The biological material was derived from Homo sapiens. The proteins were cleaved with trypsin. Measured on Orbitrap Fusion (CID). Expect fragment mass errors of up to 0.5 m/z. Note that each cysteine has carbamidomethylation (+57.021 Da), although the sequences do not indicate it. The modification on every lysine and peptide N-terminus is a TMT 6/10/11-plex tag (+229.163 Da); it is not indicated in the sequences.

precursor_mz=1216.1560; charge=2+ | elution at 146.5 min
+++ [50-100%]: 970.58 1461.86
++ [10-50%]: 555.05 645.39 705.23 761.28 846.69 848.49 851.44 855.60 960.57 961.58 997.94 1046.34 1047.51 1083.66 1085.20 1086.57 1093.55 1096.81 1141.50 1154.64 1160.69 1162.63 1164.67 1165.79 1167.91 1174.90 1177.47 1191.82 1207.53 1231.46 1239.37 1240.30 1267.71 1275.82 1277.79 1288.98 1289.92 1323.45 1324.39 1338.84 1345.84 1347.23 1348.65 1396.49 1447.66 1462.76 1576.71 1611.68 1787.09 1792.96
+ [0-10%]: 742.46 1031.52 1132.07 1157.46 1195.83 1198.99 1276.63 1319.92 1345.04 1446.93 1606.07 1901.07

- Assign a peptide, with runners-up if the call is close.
  TLSNPLDLALALETTNSLCR
Confidence in the match: near certain, 99%

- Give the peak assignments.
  {"b4": 645.39, "b5": 742.46, "y7": 851.44, "b6": 855.60, "b7": 970.58, "b8": 1083.66, "y9": 1093.55, "b9": 1154.64, "y10": 1164.67, "y10 iso1": 1165.79, "precursor-H2O²⁺": 1207.53, "b10": 1267.71, "y11": 1277.79, "b11": 1338.84, "y12": 1348.65, "y13": 1461.86, "y13 iso1": 1462.76, "y14": 1576.71, "y16": 1787.09, "y17": 1901.07}

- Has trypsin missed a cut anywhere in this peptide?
  Zero.

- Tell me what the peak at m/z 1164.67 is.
  The ion observed at m/z 1164.67 is y10. It represents the last 10 residues (ALETTNSLCR), charge 1+.

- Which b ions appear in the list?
  b4, b5, b6, b7, b8, b9, b10 and b11.